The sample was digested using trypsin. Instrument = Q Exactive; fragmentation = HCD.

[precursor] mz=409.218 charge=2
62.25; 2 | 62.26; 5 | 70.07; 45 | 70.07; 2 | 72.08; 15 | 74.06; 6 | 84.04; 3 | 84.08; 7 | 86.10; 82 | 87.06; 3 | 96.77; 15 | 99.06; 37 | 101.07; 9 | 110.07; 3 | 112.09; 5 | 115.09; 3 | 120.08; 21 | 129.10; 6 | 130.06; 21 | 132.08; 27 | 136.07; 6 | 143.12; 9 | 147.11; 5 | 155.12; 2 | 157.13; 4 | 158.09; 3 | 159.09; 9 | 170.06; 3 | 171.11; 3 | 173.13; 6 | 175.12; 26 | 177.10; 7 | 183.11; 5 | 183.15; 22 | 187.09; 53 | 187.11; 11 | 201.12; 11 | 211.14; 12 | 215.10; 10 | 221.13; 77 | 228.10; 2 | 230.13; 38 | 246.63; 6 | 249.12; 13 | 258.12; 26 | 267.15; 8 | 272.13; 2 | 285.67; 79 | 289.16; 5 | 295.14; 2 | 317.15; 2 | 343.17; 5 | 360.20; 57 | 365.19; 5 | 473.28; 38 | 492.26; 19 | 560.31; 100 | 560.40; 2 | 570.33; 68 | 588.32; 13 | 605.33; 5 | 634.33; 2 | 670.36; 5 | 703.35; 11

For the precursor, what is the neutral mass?
816.421 Da, from (m/z − 1.00728) × 2.

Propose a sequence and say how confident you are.
AWSLANR
Conf.: near certain

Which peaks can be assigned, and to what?
86.10 → Imm-L/I
87.06 → Imm-N
112.09 → Imm-R-NH3
158.09 → y1-NH3+
159.09 → Imm-W
175.12 → y1+
230.13 → a2+
258.12 → b2+
272.13 → y2-NH3+
289.16 → y2+
343.17 → y3-NH3+
360.20 → y3+
365.19 → y6-NH3++
473.28 → y4+
560.31 → y5+